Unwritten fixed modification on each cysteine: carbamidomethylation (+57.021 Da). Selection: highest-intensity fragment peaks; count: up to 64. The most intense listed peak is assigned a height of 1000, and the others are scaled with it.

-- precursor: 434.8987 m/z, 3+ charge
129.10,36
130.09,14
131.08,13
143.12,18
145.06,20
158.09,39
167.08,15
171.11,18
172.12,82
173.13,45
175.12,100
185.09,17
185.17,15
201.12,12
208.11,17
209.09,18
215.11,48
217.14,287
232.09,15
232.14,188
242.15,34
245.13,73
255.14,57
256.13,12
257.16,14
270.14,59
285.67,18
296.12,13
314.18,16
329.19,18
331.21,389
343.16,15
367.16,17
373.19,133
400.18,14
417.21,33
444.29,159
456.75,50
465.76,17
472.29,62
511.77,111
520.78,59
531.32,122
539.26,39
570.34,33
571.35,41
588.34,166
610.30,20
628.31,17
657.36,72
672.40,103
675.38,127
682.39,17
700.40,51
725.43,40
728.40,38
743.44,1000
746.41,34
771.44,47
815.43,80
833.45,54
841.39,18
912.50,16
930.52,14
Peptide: MIQPSASGSLVGR, confident, 99%
Mods: none | Elemental formula: C54H95N17O18S | Protein's organism: Homo sapiens | Neutral mass: 1301.674 Da
What each peak is: internal SG 145.06, y1-NH3 158.09, internal PS-H2O 167.08, internal SL-CO 173.13, y1 175.12, internal PS 185.09, internal SL 201.12, y2-NH3 215.11, a2 217.14, internal SGS 232.09, y2 232.14, internal IQ 242.15, b2 245.13, internal PSA 256.13, y5-H2O²⁺ 257.16, y6-H2O²⁺ 285.67, y3-NH3 314.18, y7-H2O²⁺ 329.19, y3 331.21, internal PSAS 343.16, b3 373.19, internal PSASG 400.18, y4 444.29, y10-H2O²⁺ 456.75, y10²⁺ 465.76, y11-H2O²⁺ 520.78, y5 531.32, b5-H2O 539.26, y6-H2O 570.34, y6 588.34, b6-H2O 610.30, b6 628.31, y7-H2O 657.36, y7 675.38, y8-H2O 728.40, y8 746.41, y9-H2O 815.43, y9 833.45, b9-H2O 841.39

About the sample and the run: Organism of origin: Homo sapiens. Proteolysis: trypsin. Fragmentation method: HCD.